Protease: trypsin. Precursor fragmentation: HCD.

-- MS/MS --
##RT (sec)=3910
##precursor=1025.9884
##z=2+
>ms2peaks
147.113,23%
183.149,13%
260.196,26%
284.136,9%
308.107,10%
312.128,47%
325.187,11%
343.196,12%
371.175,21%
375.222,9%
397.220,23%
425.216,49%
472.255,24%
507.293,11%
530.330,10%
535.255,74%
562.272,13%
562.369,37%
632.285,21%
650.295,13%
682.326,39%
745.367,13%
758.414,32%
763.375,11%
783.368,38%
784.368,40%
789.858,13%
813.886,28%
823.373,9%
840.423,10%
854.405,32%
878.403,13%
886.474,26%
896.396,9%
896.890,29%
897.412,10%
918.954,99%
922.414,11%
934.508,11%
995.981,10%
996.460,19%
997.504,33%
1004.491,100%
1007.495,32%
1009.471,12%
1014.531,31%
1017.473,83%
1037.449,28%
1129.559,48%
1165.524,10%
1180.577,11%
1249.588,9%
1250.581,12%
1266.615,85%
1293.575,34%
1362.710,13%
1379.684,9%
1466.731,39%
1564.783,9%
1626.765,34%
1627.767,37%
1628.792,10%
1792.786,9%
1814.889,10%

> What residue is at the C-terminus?
Lysine, written K.

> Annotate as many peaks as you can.
147.113 is y1 +K, 260.196 is y2 +L, 530.330 is y5 +GNV, 758.414 is y8 +GGN, 886.474 is y10 +GA, 1014.531 is y11 +Q, 1129.559 is y12 +D, 1266.615 is y13 +H, 1379.684 is y14 +L, 1466.731 is y15 +S, 1626.765 is y16 +C(+57.02), 813.886 is y16^2+, 918.954 is y18^2+ +PI, 312.128 is b3 +(+43.01)-GNP, 425.216 is b4 +I, 922.414 is b8, 1037.449 is b9 +D, 1293.575 is b12 +QGA, 896.396 is b18^2+, 997.504 is y11-NH3, 1249.588 is y13-NH3, 284.136 is a3, 397.220 is a4, 1017.473 is prec-NH3^2+, 325.187 is NPI internal, 371.175 is PIC(+57.02) internal, 1250.581 is y13-NH3 isotope, 1627.767 is y16 isotope

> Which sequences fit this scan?
(+43.01)-GNPIC(+57.02)SLHDQGAGGNGNVLK - very strong

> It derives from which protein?
Phosphoribosylformylglycinamidine synthase (PFAS, O15067), residues 508 to 527.

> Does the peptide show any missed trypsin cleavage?
Count: 0.

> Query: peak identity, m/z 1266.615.
The peak at m/z 1266.615 is y13: the last 13 residues (HDQGAGGNGNVLK), charge 1+.